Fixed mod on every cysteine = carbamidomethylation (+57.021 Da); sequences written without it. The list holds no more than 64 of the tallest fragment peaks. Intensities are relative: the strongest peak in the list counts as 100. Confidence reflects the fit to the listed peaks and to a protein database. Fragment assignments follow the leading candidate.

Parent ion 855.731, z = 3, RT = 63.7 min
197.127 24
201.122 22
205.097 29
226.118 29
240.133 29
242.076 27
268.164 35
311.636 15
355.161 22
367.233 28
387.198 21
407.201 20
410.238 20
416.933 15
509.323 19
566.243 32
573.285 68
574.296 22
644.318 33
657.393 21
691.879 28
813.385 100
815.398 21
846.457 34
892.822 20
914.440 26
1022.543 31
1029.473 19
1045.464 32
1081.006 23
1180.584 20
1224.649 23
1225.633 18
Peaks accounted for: 813.385 is y8, 407.201 is y8++, 914.440 is y9, 1045.464 is y10, 566.243 is b10++, 410.238 is y4-H2O, 201.122 is a2, 226.118 is internal-PGA
Top candidate: EVVQHGM(+15.99)GNYLLYMTPGACPSPK
Confidence: 60%
Other contenders: none found
Measured neutral mass: 2564.171 Da

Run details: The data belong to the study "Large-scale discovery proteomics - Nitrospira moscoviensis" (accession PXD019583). Source organism: Nitrospira moscoviensis. Recorded for this sample: run type: fraction series; strain: M-1; genome: NZ_CP011801.1; material: cells; medium: NOB mineral salts medium with nitrite; setting: membrane bioreactor, steady state; extract: soluble protein fraction, high pH reversed-phase fractionated; fraction: high pH fraction 6. The peptides result from digestion with trypsin. Instrument for these spectra: Q Exactive.